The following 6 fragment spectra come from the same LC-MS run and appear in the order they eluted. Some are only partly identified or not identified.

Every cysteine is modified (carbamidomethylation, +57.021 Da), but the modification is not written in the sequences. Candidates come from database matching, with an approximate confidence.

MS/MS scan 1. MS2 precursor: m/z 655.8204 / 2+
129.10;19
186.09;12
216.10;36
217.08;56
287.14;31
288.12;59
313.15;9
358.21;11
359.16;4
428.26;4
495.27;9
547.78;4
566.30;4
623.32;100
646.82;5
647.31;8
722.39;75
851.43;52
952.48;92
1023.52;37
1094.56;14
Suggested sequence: TN[Deamidated]AATEVGAHGGPK
Confidence in the match: 0.90
Competing matches: -
Mods: deamidation on N2
Source protein: Outer membrane protein H1 (oprH, Q88NM2)
Position in protein: 168-181
Assignments: y1-H2O at 129.10 | b2 at 217.08 | b3 at 288.12 | y4 at 358.21 | b4 at 359.16 | y5 at 495.27 | y12++ at 547.78 | y6 at 566.30 | y7 at 623.32 | prec-H2O++ at 646.82 | prec-NH3++ at 647.31 | y8 at 722.39 | y9 at 851.43 | y10 at 952.48 | y11 at 1023.52 | y12 at 1094.56

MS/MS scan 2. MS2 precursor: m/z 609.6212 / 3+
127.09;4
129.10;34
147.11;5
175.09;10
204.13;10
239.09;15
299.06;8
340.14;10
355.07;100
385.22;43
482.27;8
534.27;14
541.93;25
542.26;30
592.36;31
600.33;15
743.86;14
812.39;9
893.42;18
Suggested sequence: AMHAEHQKEMVAMQGK picked at isotope +1
Confidence in the match: 0.90
Competing matches: -
Mods: none
Source protein: Copper-binding protein, plastocyanin/azurin family (PP_2159, Q88KY0)
Position in protein: 82-97
Assignments: y1-H2O at 129.10 | y1 at 147.11 | a2 at 175.09 | y2 at 204.13 | b3 at 340.14 | y5 at 534.27 | y14+++ at 541.93 | y14+++ iso1 at 542.26 | y13++ at 743.86 | y14++ at 812.39 | y8 at 893.42

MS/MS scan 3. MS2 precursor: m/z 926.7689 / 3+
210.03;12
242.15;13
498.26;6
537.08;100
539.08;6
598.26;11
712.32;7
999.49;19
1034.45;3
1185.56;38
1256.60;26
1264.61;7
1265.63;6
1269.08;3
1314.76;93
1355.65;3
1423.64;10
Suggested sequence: LQEEN[Deamidated]GHSAVEVEVAGEGETTLHWR
Confidence in the match: 0.75
Competing matches: -
Assignments: b2 at 242.15 | y3 at 498.26 | b11++ at 598.26 | b13++ at 712.32 | y8 at 999.49 | y10 at 1185.56 | y11 at 1256.60 | y23++ at 1269.08 | y12 at 1355.65 | b13 at 1423.64

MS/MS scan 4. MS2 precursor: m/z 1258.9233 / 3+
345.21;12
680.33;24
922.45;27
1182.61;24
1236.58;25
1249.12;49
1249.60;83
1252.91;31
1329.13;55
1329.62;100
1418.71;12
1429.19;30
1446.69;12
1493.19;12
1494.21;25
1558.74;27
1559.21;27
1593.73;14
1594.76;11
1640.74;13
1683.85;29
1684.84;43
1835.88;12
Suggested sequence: KMSFYMQSLGEEAIGSGQALALNRTDMCFPTYR picked at isotope +2
Confidence in the match: 0.50
Competing matches: KMSFYMQSLGEEAIGSGQALALN[Deamidated]RTDMCFPTYR picked at isotope +1, 0.05
The 1 Da shift has two readings: isotope or deamidation.
Assignments for the leading candidate: y24++ at 1329.13 | y24++ iso1 at 1329.62 | y26++ at 1429.19 | y27++ at 1493.19 | y28++ at 1558.74

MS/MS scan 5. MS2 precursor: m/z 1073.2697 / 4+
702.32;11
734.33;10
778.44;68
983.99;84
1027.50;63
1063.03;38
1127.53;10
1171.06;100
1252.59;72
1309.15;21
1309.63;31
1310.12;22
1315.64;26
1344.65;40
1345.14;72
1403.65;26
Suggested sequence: AEYDALAKPSENNPVALYSEASPEQFQLIVDKYEGMNR picked at isotope +3
Confidence in the match: 0.90
Competing matches: -
Mods: none
Source protein: Ubiquinol oxidase subunit 2 (cyoA, Q88PN7)
Position in protein: 246-283
Assignments: b13++ at 702.32 | b7 at 734.33 | y16++ at 983.99 | y17++ at 1027.50 | y18++ at 1063.03 | y19++ at 1127.53 | y20++ at 1171.06 | y21++ at 1252.59 | y22++ at 1309.15 | y23++ at 1344.65 | y23++ iso1 at 1345.14 | b13 at 1403.65

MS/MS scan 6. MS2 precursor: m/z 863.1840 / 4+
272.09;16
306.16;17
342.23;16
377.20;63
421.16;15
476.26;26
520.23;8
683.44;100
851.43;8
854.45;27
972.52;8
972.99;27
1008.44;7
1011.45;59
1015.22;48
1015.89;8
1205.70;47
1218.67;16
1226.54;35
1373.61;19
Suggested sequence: YGVTLLLSSQRPSEISETIFSQCNNFVAMR picked at isotope +2
Confidence in the match: 0.90
Competing matches: -
Mods: only the fixed ones
Source protein: Helicase HerA central domain-containing protein (PP_4448, Q88EL4)
Position in protein: 474-503
Assignments: y2 at 306.16 | y3 at 377.20 | y4 at 476.26 | y7 at 851.43 | b18-H2O++ at 972.52 | b18-NH3++ at 972.99 | y8 at 1011.45 | b11 at 1218.67 | y10 at 1226.54 | y11 at 1373.61

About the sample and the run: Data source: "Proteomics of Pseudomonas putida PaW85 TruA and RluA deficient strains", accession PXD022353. Derived from Pseudomonas putida KT2440. Sample conditions: strain: PaW85 (KT2440 isogenic); material: whole cells; genotype: truA deletion; medium: M9 glucose + casamino acids; time: mid-log phase. The digesting enzyme was trypsin. The spectra were recorded on LTQ Orbitrap XL.